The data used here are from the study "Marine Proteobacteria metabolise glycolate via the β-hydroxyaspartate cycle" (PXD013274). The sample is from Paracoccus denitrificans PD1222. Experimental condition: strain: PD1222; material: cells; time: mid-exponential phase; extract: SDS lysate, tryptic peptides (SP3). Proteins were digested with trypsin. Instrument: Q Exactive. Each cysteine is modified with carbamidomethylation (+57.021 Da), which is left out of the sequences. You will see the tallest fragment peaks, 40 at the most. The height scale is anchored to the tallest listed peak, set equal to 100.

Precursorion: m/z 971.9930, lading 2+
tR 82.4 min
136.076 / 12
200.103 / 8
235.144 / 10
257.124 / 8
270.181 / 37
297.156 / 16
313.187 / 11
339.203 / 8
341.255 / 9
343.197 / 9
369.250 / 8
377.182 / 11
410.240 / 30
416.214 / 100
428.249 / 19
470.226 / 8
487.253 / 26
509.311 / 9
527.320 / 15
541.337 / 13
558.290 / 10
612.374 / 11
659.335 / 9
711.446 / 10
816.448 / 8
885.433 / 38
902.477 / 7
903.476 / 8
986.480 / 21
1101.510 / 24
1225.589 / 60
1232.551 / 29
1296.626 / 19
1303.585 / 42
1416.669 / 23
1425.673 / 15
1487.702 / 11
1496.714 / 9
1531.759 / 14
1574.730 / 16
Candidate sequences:
1) VGIVSALAMDTPETAAPGDK, firm
PTMs: none | Elemental formula: C83H139N21O30S | Monoisotopic mass: 1941.9717 Da | Mass error: -0.2 ppm | From protein: 5'-Nucleotidase domain protein (Pden_2882, A1B622) | Location: 172-191 | Measured neutral mass: 1941.971 Da | Order not fixed by the main ion series: V1-I3, P12-E13, P17-K20
Peak assignments:
- b3, 270.18
- internal AAPG, 297.16
- a4, 341.26
- internal SALA, 343.20
- b4, 369.25
- y4, 416.21
- y5-NH3, 470.23
- y5, 487.25
- b6-H2O, 509.31
- b6, 527.32
- y6, 558.29
- y7, 659.34
- b8, 711.45
- y9, 885.43
- y10, 986.48
- y11, 1101.51
- y12, 1232.55
- y13, 1303.59
- y14, 1416.67
- y15, 1487.70
- y16, 1574.73
Likely interfering peptide: YVNAAEAPAYLEQDFSR, 2+, precursor 972.46. Ions: b3 377.18, y10 1225.59, y11 1296.63, y12 1425.67, y13 1496.71